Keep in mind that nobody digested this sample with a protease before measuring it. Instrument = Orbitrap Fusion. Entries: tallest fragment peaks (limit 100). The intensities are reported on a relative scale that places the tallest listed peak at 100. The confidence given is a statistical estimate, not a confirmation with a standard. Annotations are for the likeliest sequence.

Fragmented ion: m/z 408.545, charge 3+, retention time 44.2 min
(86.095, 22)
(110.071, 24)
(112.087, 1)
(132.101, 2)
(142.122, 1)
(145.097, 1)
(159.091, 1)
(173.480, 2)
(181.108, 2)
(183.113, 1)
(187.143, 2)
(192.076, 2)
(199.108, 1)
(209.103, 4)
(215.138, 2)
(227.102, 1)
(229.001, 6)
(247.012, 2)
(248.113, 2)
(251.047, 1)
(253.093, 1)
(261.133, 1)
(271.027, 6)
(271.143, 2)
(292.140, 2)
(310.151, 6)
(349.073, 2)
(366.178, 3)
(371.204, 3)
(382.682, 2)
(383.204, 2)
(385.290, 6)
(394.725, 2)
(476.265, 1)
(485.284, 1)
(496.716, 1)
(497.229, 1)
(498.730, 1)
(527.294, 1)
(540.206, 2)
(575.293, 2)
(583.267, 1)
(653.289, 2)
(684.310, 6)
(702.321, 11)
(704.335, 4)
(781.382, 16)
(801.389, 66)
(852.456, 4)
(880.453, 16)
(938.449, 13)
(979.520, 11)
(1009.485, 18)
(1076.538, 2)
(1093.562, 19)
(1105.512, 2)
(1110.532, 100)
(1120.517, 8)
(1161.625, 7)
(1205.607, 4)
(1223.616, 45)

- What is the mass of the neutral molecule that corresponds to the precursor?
  By the relation M = (m/z − 1.00728) × 3, M is 1222.613 Da.

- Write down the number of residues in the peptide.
  The peptide is 10 residues long.

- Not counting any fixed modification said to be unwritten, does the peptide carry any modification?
  No, none to report.

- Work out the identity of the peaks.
  y(4) = 575.293; y(5) = 704.335; y(6) = 801.389; y(7) = 938.449; y(8) = 1009.485; y(9) = 1110.532; b(2) = 215.138; a(2) = 187.143; parent = 1223.616; int AH-CO = 181.108; int PE-CO = 199.108; int AH = 209.103; int PE = 227.102; int TAH-H2O = 292.140; int TAH = 310.151; int PER = 383.204; int PERWD = 684.310; Imm-L/I = 86.095; Imm-H = 110.071; Imm-R-NH3 = 112.087; Imm-W = 159.091

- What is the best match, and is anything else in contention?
  ITAHPERWDV [99%]

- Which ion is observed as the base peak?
  It is y(9) at m/z 1110.532: the last 9 residues (TAHPERWDV), charge 1+.

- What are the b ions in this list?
  b2.

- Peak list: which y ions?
  y4, y5, y6, y7, y8 and y9.